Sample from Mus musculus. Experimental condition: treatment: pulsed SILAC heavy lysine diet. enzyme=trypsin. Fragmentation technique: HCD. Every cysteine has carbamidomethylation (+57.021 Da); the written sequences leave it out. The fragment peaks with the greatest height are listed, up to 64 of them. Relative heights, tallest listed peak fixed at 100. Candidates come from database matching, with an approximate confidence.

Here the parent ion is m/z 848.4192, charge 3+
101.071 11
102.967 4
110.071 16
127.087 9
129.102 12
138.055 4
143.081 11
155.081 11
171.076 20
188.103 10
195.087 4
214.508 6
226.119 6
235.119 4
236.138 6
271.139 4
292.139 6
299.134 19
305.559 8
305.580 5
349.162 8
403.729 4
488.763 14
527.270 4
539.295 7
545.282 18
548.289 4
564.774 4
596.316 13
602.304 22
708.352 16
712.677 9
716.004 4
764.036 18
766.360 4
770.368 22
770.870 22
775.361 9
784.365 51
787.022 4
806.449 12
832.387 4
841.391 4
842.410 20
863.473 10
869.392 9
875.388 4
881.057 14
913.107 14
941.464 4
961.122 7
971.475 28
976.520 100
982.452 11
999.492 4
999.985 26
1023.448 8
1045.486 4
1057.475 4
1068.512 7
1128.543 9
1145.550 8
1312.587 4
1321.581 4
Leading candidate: GPVGPHGP[Oxidation]P[Oxidation]GKDGTSGHP[Oxidation]GPIGPP[Oxidation]GPR
Estimated confidence: 30%
Close rivals: GPVGPHGP[Oxidation]P[Oxidation]GKDGTSGHP[Oxidation]GPIGPPGP[Oxidation]R 5%
The site of the modification is ambiguous.
Precursor neutral mass: 2542.236 Da
Assignments (best match):
976.520: y10
784.365: b17(2+)
971.475: y20(2+)
999.985: y21(2+)
602.304: b7
171.076: int. GP[Oxidation]
842.410: p-H2O(3+)
764.036: y24(3+)
545.282: b6
708.352: y15(2+)
110.071: imm. H
488.763: y10(2+)
596.316: y6
806.449: y8
143.081: int. GP[Oxidation]-CO
155.081: b2
863.473: y9
775.361: b17-H2O(2+)
1128.543: b12
869.392: b19(2+)
127.087: a2
1145.550: y24(2+)
349.162: int. GPHG
539.295: y5
1068.512: y22(2+)
292.139: int. GPH
236.138: b3-H2O
195.087: int. HG
527.270: b6-H2O
403.729: y8(2+)
564.774: b12(2+)
235.119: int. PH